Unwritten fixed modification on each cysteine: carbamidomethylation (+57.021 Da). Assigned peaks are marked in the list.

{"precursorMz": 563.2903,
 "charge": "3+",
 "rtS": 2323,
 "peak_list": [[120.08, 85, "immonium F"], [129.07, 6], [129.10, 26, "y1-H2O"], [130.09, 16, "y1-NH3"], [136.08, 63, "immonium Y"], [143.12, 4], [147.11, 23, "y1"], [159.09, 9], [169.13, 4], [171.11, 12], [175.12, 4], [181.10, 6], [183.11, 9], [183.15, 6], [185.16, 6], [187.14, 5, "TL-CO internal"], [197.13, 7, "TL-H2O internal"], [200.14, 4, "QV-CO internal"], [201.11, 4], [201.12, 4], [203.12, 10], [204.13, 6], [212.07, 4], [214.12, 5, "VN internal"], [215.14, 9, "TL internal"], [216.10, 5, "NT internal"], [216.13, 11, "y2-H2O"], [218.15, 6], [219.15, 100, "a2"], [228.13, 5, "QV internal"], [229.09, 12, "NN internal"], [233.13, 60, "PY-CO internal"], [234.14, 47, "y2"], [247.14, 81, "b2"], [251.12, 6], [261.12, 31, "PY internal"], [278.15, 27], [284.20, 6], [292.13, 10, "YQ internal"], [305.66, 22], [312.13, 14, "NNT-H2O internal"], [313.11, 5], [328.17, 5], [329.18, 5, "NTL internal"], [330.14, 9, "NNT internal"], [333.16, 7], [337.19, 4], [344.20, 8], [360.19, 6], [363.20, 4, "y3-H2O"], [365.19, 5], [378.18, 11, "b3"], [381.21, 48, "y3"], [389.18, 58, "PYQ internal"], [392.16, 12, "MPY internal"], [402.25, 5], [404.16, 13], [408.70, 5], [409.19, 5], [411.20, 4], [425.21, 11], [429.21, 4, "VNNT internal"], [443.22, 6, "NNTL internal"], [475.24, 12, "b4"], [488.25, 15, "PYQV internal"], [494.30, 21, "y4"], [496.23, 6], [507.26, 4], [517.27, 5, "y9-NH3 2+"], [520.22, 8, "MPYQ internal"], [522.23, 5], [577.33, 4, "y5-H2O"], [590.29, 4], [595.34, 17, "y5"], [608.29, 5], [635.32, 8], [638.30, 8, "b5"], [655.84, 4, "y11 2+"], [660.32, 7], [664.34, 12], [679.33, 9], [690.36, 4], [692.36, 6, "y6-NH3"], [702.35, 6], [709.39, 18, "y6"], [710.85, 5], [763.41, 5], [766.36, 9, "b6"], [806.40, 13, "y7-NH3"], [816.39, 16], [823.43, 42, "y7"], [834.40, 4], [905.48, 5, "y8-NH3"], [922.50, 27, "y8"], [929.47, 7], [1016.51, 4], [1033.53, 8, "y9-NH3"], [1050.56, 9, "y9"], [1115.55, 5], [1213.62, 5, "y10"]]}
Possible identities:
* VFMPYQVNNTLFSK, 99%
Chemical formula: C79H118N18O21S
Theoretical neutral mass: 1686.8440 Da
Precursor error: +3.0 ppm
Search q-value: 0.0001
Protein: Ornithine carbamoyltransferase (Cthe_1869, A3DGL1)
Residues: 241-254
Taxon: Acetivibrio thermocellus
Measured neutral mass: 1686.849 Da
Stretches of unproven order: V1-F2

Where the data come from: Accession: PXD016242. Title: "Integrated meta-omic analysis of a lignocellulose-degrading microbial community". Recorded for this sample: organism: SEM1b microbial consortium (Ruminiclostridium thermocellum, Coprothermobacter proteolyticus, Methanothermobacter thermautotrophicus and others); material: cells from culture; medium: spruce cellulose medium; time: 13 h. The protease here was trypsin. Spectra were recorded on Q Exactive using HCD fragmentation.